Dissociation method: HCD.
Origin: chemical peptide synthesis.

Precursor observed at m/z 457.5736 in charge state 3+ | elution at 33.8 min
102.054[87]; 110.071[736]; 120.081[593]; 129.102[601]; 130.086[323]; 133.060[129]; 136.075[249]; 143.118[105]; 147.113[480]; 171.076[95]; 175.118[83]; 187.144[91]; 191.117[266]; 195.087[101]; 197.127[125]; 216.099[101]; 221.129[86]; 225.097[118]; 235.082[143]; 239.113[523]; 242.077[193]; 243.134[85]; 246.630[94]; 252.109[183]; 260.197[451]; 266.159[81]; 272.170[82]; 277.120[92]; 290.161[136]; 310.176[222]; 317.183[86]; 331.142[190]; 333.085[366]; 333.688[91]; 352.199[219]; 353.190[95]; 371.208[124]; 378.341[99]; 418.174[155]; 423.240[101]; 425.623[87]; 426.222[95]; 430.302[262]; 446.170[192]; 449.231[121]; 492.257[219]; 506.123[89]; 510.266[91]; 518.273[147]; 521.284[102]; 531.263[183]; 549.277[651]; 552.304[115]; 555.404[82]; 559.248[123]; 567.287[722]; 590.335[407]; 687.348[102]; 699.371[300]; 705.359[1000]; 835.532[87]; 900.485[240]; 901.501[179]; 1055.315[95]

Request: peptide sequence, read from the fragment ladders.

The precursor appears at m/z 457.5736 with charge 3+; its neutral mass is 1369.699 Da.

Reading the y ions from the C-terminus, with water plus a proton (19.018) as the start:
y1 147.113: +128.095 = K
y2 260.197: +113.084 = L/I
y4 430.302: +170.105 = a mass that would fit A + V, or G + L/I
y5 590.335: +160.033 = C(+57.02)
y6 705.359: +115.024 = D
MH+ minus the last y ion: 665.35 = an unread stretch

b ions: N-terminus first, starting mass one proton (1.007):
b2 239.113: +238.106 = a mass that would fit H + T
b3 352.199: +113.086 = L/I
b4 423.240: +71.041 = A
b5 510.266: +87.026 = S
b6 567.287: +57.021 = G

From b 567.287, y 705.359 and the neutral mass: 99.07 = V

These singly charged ions give only part of the sequence: [238.106 Da]LASGVDC(+57.02)[170.105 Da]LK. L = Leu or Ile.

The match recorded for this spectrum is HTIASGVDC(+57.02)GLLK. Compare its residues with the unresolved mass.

238.106 = HT (calculated 238.107)
170.105 = GL (calculated 170.106)
Total: 1369.702 Da calculated, 1369.699 Da from the precursor.

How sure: 0.99
Fragment assignments:
- y6, 705.359
- immonium H, 110.071
- b6, 567.287
- b6-H2O, 549.277
- y1-H2O, 129.102
- b2, 239.113
- y1, 147.113
- y2, 260.197
- y5, 590.335
- internal DC(+57.02)G, 333.085
- y1-NH3, 130.086
- y4, 430.302
- b3, 352.199
- b5-H2O, 492.257
- internal DC(+57.02)GL, 446.170
- internal C(+57.02)GL, 331.142
- y6-H2O, 687.348
- b4, 423.240
- internal ASG, 216.099
- b5-H2O 2+, 246.630
- b5, 510.266
- y3 2+, 187.144
- b7 2+, 333.688